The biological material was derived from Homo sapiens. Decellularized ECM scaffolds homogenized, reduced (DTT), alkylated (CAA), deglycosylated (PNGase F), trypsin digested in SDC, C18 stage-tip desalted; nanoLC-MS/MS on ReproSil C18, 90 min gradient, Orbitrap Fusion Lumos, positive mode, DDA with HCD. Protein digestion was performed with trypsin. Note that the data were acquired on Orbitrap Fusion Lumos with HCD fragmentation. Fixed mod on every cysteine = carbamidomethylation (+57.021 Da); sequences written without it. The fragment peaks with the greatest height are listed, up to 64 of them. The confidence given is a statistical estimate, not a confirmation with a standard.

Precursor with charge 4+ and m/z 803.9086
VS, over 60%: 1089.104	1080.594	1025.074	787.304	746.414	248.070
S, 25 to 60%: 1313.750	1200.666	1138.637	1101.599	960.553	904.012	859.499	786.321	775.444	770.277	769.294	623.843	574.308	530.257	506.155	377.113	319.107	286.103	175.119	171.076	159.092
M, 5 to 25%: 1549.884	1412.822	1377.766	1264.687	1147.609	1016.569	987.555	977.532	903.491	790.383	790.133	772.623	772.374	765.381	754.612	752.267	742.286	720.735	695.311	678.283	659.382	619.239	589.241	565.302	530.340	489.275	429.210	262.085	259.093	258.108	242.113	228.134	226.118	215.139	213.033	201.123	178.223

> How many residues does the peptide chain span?
Its length is 28 residues.

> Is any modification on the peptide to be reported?
Yes, it bears oxidation on M8.

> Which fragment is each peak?
1080.594: y_19-NH3²⁺
248.070: b_2
1089.104: y_19²⁺
1025.074: y_18²⁺
746.414: y_6
960.553: y_17²⁺
1313.750: y_11
904.012: y_16²⁺
506.155: b_4
1101.599: y_9
1138.637: y_20²⁺
377.113: b_3
319.107: GNM[Oxidation] internal
859.499: y_7
1200.666: y_10
175.119: y_1
775.444: y_13²⁺
259.093: EE internal
1412.822: y_12
1016.569: y_18-NH3²⁺
1549.884: y_13
258.108: QE internal
619.239: b_5
530.340: y_4
659.382: y_5
228.134: VQ internal
262.085: NM[Oxidation] internal
201.123: LS internal
987.555: y_8

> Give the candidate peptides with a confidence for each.
SCEELGNM[Oxidation]VQELSGLHVLVNQLSENLKR (99%)

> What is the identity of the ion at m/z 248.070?
m/z 248.070 = b_2; the first 2 residues (SC), charge 1+.

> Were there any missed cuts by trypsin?
Yes: after K27 (1 in all).

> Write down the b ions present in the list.
b2, b3, b4 and b5.

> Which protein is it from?
Thrombospondin-2 (THBS2, P35442), residues 269 to 296.